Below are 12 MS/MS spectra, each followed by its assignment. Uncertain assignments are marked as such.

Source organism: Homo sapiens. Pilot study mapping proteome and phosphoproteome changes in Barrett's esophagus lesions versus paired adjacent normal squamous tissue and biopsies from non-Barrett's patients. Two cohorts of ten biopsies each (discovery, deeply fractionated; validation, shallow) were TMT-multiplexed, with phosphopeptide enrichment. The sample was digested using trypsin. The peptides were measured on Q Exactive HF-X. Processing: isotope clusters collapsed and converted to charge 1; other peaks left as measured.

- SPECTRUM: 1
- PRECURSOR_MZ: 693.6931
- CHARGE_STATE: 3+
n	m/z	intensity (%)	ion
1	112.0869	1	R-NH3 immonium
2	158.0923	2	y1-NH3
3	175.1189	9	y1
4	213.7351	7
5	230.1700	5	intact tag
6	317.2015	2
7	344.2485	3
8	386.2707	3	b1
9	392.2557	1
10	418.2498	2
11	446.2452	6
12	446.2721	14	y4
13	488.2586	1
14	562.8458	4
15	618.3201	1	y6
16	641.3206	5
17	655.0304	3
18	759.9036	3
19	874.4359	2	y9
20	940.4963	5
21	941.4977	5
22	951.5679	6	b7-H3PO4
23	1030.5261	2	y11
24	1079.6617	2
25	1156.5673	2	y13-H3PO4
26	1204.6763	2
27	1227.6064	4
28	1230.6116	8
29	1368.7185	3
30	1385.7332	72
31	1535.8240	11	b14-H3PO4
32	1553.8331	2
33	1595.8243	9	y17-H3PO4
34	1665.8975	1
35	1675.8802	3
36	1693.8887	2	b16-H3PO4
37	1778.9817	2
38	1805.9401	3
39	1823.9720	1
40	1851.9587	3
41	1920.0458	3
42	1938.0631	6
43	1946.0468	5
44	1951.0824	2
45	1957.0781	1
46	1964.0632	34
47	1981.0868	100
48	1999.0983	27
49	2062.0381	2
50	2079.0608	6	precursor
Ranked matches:
1. (tmt)-RPVSRGS(ph)GVNAAGDGTIR - 0.85
2. (tmt)-RPVS(ph)RGSGVNAAGDGTIR - 0.15
PTMs: a TMT 6/10/11-plex tag on the N-terminus and phosphorylation on S7
Chemical formula: C79[13C]4H145N29[15N]O30P
Precursor neutral mass: 2078.057 Da
Order not shown by the fragments: P2-S7, G8-V9, N10-A12, G13-D14, G15-I17

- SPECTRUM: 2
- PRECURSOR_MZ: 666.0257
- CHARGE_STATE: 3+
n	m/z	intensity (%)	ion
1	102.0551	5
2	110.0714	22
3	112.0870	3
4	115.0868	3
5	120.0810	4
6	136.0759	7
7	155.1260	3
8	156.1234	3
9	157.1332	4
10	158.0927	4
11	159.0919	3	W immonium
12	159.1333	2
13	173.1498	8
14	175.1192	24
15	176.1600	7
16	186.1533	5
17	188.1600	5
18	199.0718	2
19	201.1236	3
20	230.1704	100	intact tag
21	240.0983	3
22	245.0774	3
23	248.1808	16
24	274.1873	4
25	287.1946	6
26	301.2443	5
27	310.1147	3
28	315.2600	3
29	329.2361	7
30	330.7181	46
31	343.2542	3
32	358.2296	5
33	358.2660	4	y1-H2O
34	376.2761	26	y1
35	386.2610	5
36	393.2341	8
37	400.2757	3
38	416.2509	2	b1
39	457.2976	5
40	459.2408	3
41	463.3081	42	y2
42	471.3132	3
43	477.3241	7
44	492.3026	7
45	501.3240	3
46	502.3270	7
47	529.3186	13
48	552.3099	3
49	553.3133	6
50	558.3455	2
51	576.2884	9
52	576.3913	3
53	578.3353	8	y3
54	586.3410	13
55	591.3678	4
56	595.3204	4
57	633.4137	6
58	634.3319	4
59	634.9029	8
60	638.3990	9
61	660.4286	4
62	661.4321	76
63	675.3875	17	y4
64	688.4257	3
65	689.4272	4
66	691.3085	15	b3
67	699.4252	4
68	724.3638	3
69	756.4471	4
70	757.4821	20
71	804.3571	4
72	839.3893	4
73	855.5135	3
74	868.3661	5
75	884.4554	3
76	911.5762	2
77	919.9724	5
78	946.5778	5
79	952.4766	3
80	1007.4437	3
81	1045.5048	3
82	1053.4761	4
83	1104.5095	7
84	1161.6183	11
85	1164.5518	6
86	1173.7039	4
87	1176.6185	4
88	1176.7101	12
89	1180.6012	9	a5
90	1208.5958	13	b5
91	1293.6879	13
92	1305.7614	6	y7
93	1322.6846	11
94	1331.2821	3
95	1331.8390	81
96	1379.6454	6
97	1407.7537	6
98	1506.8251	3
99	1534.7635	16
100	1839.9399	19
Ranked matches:
1. (tmt)-WC(cam)DC(cam)K(tmt)LPN(deam)SK(tmt) - 0.90
PTMs: a TMT 6/10/11-plex tag on the N-terminus, carbamidomethylation on C2, carbamidomethylation on C4, a TMT 6/10/11-plex tag on K5, deamidation on N8 and a TMT 6/10/11-plex tag on K10
Chemical formula: C79[13C]12H145N18[15N]3O24S2
Precursor neutral mass: 1995.055 Da
Order not shown by the fragments: C2-D3, C4-K5

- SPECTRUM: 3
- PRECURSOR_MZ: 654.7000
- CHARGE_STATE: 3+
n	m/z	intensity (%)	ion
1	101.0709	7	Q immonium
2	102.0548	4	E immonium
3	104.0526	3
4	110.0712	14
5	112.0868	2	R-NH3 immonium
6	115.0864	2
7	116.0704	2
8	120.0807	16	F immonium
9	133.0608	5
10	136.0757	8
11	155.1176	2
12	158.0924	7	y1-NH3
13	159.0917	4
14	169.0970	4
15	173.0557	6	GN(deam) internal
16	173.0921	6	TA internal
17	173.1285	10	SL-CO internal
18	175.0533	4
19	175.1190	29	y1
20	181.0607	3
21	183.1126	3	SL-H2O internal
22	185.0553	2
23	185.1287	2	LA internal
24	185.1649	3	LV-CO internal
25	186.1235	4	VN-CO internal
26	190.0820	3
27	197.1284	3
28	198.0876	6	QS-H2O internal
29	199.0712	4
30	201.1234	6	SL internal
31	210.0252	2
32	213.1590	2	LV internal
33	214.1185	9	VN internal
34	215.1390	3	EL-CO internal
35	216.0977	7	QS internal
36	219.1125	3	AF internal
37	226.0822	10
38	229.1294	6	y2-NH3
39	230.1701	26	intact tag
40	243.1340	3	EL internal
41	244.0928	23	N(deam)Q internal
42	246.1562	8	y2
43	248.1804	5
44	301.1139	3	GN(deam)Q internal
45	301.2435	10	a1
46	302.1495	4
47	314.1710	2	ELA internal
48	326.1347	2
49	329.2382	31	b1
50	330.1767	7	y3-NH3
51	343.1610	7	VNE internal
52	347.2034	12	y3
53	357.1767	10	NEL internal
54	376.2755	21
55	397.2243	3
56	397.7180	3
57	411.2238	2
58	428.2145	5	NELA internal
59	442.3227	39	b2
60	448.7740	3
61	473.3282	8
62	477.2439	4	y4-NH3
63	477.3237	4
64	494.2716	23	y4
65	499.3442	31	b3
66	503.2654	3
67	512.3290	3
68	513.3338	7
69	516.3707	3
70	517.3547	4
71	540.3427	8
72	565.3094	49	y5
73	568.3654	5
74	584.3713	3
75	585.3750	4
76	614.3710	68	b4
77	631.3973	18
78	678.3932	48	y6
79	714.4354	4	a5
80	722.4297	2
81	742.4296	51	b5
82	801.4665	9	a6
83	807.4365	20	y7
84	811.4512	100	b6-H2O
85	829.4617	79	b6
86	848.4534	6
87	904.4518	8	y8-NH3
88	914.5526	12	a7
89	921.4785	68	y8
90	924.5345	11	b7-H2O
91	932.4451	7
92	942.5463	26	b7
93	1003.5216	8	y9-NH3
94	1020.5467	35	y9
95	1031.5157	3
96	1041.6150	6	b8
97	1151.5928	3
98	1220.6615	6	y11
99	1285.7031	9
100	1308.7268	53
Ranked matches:
1. (tmt)-VIGN(deam)QSLVNELAFTAR - 0.99
PTMs: a TMT 6/10/11-plex tag on the N-terminus and deamidation on N4
Chemical formula: C84[13C]4H145N22[15N]O27
Precursor neutral mass: 1961.078 Da
Order not shown by the fragments: none

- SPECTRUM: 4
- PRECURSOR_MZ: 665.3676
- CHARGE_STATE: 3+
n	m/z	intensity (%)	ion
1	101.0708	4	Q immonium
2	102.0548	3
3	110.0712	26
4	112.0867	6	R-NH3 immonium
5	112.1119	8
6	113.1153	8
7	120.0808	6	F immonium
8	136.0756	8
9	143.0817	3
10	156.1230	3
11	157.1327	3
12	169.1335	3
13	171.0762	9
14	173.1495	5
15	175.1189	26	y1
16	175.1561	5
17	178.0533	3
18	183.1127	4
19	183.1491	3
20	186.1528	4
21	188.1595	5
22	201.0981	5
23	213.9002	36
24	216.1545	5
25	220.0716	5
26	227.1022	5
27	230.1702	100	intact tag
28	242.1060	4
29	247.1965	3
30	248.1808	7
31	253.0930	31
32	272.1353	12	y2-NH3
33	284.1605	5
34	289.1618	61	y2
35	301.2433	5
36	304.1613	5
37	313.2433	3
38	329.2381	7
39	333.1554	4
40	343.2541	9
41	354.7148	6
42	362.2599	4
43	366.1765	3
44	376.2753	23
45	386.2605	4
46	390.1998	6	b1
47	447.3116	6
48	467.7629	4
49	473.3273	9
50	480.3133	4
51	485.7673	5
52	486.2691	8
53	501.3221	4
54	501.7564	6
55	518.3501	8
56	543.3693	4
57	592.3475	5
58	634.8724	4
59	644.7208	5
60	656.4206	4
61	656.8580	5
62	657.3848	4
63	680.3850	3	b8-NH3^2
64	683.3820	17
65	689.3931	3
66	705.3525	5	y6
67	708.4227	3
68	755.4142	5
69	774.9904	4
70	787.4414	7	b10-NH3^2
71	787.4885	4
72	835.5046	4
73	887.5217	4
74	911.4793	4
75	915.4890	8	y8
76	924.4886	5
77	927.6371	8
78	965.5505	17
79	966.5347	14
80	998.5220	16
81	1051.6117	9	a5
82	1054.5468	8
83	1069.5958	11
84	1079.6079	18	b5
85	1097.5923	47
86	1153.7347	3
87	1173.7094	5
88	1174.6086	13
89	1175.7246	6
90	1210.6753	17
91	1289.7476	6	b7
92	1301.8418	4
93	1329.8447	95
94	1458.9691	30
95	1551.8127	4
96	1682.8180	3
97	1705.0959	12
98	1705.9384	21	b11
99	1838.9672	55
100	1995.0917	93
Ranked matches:
1. (tmt)-C(cam)GFQK(tmt)PISTLDNR - 0.45
2. anything else - 0.55
Precursor neutral mass: 1993.081 Da

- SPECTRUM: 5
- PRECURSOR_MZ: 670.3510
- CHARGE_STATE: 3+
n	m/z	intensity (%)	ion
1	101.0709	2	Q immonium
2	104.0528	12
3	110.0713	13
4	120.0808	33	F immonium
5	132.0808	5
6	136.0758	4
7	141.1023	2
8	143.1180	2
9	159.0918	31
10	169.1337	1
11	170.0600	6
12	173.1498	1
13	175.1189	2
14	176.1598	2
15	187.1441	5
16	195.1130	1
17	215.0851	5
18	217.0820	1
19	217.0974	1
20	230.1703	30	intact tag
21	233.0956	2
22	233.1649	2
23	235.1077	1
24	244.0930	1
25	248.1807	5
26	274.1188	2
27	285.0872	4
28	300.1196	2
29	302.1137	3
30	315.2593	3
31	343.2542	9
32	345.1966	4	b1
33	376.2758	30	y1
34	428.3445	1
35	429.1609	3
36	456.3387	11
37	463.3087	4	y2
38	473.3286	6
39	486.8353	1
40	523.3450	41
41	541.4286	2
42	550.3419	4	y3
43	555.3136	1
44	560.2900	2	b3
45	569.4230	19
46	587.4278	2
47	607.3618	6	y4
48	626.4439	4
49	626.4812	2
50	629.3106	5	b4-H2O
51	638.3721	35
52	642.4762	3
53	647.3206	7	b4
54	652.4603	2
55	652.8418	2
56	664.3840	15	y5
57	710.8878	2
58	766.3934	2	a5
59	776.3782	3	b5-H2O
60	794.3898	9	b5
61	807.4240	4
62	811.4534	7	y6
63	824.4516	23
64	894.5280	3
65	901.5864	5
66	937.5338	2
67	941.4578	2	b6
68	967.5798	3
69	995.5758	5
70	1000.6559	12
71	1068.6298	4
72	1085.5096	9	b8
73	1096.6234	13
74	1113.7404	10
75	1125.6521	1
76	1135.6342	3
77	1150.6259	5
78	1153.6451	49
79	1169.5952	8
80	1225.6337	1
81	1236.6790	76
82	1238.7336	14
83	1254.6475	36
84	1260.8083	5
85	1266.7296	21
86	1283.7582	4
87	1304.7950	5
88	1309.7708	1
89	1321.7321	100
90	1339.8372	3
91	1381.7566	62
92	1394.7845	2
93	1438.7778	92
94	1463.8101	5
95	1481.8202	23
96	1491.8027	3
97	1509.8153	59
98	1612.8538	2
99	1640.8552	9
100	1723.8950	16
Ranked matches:
1. (tmt)-N(deam)SQSFFSGLFGGSSK(tmt) - 0.90
PTMs: a TMT 6/10/11-plex tag on the N-terminus, deamidation on N1 and a TMT 6/10/11-plex tag on K15
Chemical formula: C85[13C]8H139N19[15N]2O28
Precursor neutral mass: 2008.031 Da
Order not shown by the fragments: S2-Q3, S7-G8

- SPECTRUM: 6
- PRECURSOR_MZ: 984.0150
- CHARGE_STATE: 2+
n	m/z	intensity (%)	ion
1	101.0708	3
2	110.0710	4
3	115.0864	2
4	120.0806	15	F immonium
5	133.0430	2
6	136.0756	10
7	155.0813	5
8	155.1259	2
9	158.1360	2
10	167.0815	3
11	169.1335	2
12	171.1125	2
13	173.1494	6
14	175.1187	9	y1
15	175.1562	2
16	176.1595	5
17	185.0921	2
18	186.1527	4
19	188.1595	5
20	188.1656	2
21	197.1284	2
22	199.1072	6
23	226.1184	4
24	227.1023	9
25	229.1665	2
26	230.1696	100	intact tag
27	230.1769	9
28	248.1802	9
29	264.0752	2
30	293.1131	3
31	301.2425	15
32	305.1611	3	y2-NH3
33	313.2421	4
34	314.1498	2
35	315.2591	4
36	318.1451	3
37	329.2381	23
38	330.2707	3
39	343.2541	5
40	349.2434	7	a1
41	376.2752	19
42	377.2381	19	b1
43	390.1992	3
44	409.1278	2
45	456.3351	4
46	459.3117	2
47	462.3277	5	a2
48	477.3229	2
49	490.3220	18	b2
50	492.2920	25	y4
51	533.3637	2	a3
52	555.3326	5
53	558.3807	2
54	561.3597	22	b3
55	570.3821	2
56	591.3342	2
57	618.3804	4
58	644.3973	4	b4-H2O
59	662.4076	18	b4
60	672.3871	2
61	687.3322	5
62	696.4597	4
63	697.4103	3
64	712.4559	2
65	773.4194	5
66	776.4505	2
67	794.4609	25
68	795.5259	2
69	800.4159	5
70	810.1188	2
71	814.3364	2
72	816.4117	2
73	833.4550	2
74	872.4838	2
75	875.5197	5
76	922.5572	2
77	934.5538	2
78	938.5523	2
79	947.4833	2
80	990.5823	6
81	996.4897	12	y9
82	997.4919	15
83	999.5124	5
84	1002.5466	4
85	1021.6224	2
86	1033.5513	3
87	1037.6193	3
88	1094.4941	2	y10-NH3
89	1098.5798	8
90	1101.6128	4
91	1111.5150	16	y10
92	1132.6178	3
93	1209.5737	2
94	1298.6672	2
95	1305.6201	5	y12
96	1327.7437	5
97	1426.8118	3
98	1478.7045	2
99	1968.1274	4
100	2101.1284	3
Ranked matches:
1. (tmt)-FLATPPN(deam)GNFADAVFR - 0.98
PTMs: a TMT 6/10/11-plex tag on the N-terminus and deamidation on N7
Chemical formula: C89[13C]4H136N21[15N]O25
Precursor neutral mass: 1966.015 Da
Order not shown by the fragments: G8-D12, A13-F15

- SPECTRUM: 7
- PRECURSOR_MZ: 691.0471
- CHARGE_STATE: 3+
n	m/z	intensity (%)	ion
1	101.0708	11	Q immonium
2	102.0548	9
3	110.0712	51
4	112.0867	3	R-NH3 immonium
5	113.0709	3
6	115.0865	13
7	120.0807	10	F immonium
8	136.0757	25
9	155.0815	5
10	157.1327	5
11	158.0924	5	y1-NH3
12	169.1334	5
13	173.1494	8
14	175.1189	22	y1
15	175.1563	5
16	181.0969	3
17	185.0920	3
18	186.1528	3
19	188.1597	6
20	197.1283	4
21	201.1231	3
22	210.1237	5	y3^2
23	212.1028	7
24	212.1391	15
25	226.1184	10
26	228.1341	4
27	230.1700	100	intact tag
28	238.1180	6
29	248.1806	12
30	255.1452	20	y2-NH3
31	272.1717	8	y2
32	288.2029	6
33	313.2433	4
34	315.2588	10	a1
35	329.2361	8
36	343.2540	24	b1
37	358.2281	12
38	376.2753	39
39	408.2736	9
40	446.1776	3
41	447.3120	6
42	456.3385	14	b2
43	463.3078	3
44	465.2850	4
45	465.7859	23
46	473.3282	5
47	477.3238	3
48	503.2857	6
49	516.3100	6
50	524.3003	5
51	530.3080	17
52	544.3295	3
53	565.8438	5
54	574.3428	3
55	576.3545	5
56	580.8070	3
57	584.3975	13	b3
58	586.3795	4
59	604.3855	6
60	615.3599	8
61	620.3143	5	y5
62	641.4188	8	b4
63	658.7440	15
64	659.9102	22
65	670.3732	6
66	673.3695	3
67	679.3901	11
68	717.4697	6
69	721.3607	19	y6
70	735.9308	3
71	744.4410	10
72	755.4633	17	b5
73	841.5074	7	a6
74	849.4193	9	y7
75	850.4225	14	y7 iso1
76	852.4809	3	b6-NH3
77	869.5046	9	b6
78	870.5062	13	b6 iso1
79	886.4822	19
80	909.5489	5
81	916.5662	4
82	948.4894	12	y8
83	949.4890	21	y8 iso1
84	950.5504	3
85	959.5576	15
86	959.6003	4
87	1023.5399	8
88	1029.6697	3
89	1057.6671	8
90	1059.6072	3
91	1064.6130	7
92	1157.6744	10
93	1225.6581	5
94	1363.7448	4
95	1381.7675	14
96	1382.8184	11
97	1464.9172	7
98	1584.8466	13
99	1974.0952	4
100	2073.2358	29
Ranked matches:
1. (tmt)-LIQGNNPRVQTSNFPR via the M+1 peak - 0.60
2. (tmt)-LIQGNNPRVQ(deam)TSNFPR - 0.20
3. (tmt)-LIQGNN(deam)PRVQTSNFPR - 0.05
Precursor neutral mass: 2070.119 Da (M+1 peak)

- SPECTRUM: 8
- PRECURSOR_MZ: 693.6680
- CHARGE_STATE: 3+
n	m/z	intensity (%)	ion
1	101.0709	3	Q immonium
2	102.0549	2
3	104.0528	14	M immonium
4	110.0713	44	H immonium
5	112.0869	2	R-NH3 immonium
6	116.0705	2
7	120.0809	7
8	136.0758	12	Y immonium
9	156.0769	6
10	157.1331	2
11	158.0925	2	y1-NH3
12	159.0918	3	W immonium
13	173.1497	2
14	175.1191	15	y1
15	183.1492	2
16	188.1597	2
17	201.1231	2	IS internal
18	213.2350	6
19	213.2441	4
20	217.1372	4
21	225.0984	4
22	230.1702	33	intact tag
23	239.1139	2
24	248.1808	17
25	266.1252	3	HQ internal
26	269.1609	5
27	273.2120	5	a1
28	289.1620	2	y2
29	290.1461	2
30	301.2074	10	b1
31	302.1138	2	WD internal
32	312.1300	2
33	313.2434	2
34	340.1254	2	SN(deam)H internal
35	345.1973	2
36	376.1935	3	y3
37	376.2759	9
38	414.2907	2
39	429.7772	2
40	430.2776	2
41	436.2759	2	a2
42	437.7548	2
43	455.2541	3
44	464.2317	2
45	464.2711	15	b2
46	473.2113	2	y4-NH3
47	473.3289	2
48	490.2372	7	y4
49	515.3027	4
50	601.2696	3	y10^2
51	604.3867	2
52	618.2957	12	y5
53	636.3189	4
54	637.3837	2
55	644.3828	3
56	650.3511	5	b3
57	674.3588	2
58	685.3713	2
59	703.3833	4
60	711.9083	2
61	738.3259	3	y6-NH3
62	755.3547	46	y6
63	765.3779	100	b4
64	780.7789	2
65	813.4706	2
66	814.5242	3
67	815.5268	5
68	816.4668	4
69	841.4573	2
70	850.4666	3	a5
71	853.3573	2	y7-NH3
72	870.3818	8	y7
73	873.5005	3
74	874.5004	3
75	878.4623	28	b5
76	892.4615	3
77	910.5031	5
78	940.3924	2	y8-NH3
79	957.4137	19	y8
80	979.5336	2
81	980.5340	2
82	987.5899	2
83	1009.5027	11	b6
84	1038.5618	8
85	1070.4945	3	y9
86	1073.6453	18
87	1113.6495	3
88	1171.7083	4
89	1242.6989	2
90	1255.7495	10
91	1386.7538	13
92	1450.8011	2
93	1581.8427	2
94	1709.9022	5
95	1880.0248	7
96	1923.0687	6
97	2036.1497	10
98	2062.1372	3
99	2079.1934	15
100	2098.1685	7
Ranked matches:
1. (tmt)-AYWDIMISN(deam)HQNSNR - 0.99
PTMs: a TMT 6/10/11-plex tag on the N-terminus and deamidation on N9
Chemical formula: C87[13C]4H136N25[15N]O28S
Precursor neutral mass: 2077.982 Da
Order not shown by the fragments: none

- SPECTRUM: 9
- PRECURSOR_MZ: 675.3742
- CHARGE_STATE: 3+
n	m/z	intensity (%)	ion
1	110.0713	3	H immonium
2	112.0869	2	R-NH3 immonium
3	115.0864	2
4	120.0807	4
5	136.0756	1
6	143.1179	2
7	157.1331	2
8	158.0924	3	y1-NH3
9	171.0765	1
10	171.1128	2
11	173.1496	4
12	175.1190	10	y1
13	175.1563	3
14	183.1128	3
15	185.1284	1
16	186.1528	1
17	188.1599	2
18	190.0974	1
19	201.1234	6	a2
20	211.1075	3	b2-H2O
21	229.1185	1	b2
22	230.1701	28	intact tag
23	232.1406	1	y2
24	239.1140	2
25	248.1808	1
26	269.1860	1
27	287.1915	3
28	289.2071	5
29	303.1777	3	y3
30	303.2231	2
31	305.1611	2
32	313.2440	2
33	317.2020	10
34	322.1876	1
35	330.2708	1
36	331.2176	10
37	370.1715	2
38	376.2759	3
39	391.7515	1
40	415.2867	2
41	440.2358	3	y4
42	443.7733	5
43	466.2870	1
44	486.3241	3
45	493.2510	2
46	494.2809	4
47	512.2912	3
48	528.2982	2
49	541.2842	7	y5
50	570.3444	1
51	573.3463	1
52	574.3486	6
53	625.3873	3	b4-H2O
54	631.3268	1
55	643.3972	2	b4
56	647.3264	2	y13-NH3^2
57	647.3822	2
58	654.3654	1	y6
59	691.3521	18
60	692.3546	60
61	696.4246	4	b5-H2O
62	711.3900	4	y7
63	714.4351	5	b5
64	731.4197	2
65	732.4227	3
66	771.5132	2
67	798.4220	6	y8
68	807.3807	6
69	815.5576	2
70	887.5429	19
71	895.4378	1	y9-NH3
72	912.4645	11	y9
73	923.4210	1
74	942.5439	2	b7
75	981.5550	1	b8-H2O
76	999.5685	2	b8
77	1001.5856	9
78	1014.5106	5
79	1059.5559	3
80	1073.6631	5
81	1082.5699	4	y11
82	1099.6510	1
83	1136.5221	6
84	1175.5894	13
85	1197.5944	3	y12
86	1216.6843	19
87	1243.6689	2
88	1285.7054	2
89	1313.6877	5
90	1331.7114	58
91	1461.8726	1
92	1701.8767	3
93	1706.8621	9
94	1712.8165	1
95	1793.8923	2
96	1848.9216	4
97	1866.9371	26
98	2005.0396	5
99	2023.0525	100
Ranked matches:
1. EVGK(tmt)ALDGINSGITHAGR - 0.99
PTMs: a TMT 6/10/11-plex tag on K4
Chemical formula: C83[13C]4H147N26[15N]O28
Precursor neutral mass: 2023.101 Da
Order not shown by the fragments: E1-V2, G3-K4

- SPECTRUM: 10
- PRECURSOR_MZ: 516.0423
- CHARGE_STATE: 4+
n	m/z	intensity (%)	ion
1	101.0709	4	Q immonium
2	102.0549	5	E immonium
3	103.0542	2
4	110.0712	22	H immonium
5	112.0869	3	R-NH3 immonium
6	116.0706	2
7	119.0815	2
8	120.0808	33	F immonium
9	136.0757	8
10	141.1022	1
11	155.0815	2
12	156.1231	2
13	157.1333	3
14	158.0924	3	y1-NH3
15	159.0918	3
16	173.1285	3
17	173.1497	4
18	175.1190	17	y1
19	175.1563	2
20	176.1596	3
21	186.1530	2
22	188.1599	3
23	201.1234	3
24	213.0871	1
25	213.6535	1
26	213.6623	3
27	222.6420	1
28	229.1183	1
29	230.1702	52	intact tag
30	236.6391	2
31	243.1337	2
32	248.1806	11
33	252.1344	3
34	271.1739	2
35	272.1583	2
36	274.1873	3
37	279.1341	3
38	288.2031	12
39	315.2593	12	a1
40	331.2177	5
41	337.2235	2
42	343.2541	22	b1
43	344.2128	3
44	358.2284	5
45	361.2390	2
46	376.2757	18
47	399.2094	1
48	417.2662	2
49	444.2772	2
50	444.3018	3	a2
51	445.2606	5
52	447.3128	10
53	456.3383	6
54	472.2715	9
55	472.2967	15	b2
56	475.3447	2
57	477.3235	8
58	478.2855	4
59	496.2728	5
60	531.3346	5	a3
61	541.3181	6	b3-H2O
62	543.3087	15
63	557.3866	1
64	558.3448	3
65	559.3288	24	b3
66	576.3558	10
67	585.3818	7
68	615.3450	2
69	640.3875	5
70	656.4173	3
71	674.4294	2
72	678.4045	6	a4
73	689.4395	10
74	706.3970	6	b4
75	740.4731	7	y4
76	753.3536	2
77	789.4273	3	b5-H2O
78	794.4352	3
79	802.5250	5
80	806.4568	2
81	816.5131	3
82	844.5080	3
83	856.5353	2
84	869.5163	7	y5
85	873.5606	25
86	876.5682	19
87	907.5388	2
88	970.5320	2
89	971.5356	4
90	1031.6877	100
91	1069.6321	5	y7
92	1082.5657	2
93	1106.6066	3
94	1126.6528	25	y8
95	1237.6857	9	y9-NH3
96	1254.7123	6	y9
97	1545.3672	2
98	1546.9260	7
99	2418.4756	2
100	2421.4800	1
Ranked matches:
1. (tmt)-IESFTQGSIEAHK(tmt)R - 0.99
PTMs: a TMT 6/10/11-plex tag on the N-terminus and a TMT 6/10/11-plex tag on K13
Chemical formula: C85[13C]8H151N23[15N]2O27
Precursor neutral mass: 2060.140 Da
Cleavage: one end was not made by the enzyme
Order not shown by the fragments: S8-I9, A11-K13

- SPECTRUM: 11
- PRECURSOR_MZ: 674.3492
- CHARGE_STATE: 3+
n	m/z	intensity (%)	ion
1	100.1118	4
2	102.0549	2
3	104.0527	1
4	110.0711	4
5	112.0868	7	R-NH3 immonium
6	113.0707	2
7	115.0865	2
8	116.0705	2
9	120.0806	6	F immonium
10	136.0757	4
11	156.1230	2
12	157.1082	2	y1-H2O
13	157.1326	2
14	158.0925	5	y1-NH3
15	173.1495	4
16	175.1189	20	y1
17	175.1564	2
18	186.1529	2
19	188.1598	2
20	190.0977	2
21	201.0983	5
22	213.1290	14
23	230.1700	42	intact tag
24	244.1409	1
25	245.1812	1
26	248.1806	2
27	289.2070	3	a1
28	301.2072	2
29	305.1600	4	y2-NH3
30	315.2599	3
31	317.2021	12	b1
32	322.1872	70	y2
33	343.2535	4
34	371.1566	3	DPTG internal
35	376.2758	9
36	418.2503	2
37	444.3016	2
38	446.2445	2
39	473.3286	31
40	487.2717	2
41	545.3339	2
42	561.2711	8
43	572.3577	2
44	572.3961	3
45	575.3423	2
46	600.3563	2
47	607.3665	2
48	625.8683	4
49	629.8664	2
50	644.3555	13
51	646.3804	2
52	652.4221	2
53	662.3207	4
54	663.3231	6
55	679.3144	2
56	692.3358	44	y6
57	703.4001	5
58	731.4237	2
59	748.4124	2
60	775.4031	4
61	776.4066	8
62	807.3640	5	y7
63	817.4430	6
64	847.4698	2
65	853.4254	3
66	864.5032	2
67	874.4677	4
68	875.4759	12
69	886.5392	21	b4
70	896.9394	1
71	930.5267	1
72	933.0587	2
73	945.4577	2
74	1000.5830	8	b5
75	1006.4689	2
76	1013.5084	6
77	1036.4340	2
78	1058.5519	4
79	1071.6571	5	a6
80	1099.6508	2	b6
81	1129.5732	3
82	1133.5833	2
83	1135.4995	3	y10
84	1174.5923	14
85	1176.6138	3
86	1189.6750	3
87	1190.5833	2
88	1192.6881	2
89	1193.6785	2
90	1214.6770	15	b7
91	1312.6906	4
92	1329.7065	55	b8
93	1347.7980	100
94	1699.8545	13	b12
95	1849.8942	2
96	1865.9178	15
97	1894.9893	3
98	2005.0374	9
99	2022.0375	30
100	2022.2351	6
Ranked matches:
1. (tmt)-SPK(tmt)DNVDDPTGN(deam)FR - 0.99
PTMs: a TMT 6/10/11-plex tag on the N-terminus, a TMT 6/10/11-plex tag on K3 and deamidation on N12
Chemical formula: C81[13C]8H139N21[15N]2O30
Precursor neutral mass: 2020.026 Da
Order not shown by the fragments: P2-D4, P9-N12

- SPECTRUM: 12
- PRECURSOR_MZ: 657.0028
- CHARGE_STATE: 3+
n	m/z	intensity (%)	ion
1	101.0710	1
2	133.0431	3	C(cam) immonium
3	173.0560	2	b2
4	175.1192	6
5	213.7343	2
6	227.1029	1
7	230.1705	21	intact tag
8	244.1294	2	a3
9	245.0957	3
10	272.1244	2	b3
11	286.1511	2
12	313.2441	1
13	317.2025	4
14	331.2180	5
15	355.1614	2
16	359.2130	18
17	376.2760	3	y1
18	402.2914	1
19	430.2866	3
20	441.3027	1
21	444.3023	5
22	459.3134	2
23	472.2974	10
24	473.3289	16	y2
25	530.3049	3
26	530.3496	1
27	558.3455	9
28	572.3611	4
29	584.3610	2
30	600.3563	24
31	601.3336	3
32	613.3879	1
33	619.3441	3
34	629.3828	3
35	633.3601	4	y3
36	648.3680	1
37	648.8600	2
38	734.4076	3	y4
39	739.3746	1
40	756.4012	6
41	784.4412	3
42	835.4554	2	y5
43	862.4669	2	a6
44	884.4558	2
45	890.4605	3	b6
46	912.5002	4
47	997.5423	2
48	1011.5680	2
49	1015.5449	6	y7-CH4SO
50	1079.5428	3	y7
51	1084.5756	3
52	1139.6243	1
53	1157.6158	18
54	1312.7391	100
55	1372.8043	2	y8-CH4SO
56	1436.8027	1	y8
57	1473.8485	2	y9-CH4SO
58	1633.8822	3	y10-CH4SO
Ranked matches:
1. DGVC(cam)TK(tmt)PM(ox)TTC(cam)PK(tmt) - 0.65
2. DGVC(cam)TK(tmt)P(ox)MTTC(cam)PK(tmt) - 0.20
Precursor neutral mass: 1967.987 Da